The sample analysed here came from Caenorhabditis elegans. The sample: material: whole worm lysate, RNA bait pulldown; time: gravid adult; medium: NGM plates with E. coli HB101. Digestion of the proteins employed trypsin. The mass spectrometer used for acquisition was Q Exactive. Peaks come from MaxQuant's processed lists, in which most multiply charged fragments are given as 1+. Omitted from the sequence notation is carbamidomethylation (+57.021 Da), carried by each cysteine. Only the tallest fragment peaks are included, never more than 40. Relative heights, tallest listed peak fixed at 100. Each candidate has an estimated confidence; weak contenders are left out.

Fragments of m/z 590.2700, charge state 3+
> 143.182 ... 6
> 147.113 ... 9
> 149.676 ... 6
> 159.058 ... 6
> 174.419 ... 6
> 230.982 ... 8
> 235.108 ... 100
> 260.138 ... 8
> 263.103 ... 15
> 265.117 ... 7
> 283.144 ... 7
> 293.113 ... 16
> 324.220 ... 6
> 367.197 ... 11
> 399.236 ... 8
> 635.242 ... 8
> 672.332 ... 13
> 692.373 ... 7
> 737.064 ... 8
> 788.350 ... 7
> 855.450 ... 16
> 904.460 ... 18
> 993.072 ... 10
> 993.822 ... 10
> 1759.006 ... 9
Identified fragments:
147.11 y(1)
235.11 a(2)
263.10 b(2)
265.12 int YE-CO
293.11 int YE
672.33 y(10)^2
692.37 y(5)
904.46 y(7)
Interpretation: DFYEFYPDRFQNK
P(correct): 90%
PTMs: none | Chemical formula: C84H109N19O24 | Calculated mass: 1767.7893 Da | Share of listed intensity explained: 57% | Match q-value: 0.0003 | Species: Caenorhabditis elegans | Neutral mass: 1767.788 Da | Residues the ladder does not order: D1-F2, E4-Y6, P7-D8, R9-N12